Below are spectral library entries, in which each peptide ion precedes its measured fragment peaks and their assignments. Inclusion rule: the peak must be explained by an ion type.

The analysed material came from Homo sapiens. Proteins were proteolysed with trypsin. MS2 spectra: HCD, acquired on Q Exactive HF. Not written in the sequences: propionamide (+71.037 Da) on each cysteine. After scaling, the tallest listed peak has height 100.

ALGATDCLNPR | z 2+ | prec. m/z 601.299
mz 86.097 intensity 100.0 (L/I immonium), mz 414.233 intensity 70.3 (b5), mz 175.119 intensity 51.2 (y1),
mz 157.133 intensity 30.8 (a2), mz 242.149 intensity 21.5 (b3), mz 1017.470 intensity 18.8 (y9),
mz 185.128 intensity 18.2 (b2), mz 889.407 intensity 8.3 (y7)
Probability correct: 0.90

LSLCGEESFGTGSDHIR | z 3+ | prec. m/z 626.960
mz 842.411 intensity 100.0 (y8), mz 684.342 intensity 49.7 (y6), mz 201.123 intensity 43.1 (b2),
mz 175.119 intensity 38.6 (y1), mz 1076.511 intensity 37.0 (y10), mz 173.129 intensity 34.4 (a2),
mz 989.479 intensity 34.4 (y9), mz 425.261 intensity 32.6 (y3), mz 260.141 intensity 23.1 (int. LC-CO),
mz 361.117 intensity 23.0 (int. CGE), mz 785.388 intensity 23.0 (y7), mz 235.107 intensity 19.7 (int. SF),
mz 696.308 intensity 19.2 (y13 2+), mz 824.394 intensity 19.0 (y8-H2O), mz 159.076 intensity 17.7 (int. GT),
mz 783.339 intensity 17.7 (y14 2+), mz 288.202 intensity 16.3 (y2), mz 1205.548 intensity 13.7 (y11),
mz 288.138 intensity 8.0 (int. LC), mz 131.081 intensity 8.0 (int. GT-CO)
Probability correct: 0.99

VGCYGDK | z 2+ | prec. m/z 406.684
mz 72.081 intensity 100.0 (V immonium), mz 147.113 intensity 33.5 (y1), mz 129.102 intensity 32.1 (a2),
mz 84.081 intensity 24.6 (K-NH3 immonium), mz 130.086 intensity 13.8 (y1-NH3), mz 136.076 intensity 9.3 (Y immonium),
mz 319.160 intensity 7.0 (y3), mz 88.040 intensity 7.0 (D immonium), mz 157.097 intensity 4.7 (b2),
mz 482.224 intensity 3.9 (y4), mz 232.074 intensity 1.8 (int. GC), mz 713.287 intensity 1.8 (y6)
Probability correct: 0.99

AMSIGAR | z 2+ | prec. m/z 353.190
mz 175.089 intensity 100.0 (a2), mz 503.292 intensity 56.6 (y5), mz 173.128 intensity 44.6 (int. SI-CO),
mz 303.176 intensity 35.6 (y3), mz 175.118 intensity 32.7 (y1), mz 104.053 intensity 29.1 (M immonium),
mz 86.097 intensity 25.8 (L/I immonium), mz 203.084 intensity 21.6 (b2), mz 158.092 intensity 17.4 (y1-NH3),
mz 286.150 intensity 17.2 (y3-NH3), mz 416.260 intensity 13.8 (y4), mz 201.123 intensity 10.8 (int. SI),
mz 60.045 intensity 9.8 (S immonium), mz 183.112 intensity 6.5 (int. SI-H2O), mz 272.105 intensity 6.3 (b3-H2O),
mz 112.087 intensity 5.4 (R-NH3 immonium), mz 258.144 intensity 5.0 (int. SIG), mz 290.116 intensity 4.4 (b3)
Probability correct: 0.95